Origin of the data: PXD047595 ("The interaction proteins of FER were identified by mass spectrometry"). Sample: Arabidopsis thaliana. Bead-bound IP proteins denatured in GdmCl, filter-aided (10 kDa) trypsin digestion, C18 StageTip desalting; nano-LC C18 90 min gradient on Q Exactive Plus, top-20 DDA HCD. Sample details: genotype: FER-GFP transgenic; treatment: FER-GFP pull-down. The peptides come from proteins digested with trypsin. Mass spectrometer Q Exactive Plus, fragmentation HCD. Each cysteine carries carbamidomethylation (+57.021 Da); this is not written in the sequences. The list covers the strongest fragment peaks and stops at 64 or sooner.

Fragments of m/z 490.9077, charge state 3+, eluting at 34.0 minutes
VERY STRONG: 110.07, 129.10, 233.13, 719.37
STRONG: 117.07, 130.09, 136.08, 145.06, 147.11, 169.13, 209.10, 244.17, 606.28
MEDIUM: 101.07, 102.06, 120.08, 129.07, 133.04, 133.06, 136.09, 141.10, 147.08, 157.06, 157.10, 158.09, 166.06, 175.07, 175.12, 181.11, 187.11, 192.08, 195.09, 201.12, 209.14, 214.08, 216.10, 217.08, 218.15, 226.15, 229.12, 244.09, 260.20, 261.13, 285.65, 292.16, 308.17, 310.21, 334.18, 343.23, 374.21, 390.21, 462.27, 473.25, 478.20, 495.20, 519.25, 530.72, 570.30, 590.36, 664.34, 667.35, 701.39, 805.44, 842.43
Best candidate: SGSGSSSSEAYKVPK
Estimated confidence: fair
Neutral mass: 1469.701 Da
Assigned peaks:
147.11	y1
244.17	y2
343.23	y3
145.06	b2
129.10	y1-H2O
130.09	y1-NH3
226.15	y2-H2O
214.08	b3-H2O
117.07	a2
102.06	imm. E
136.08	imm. Y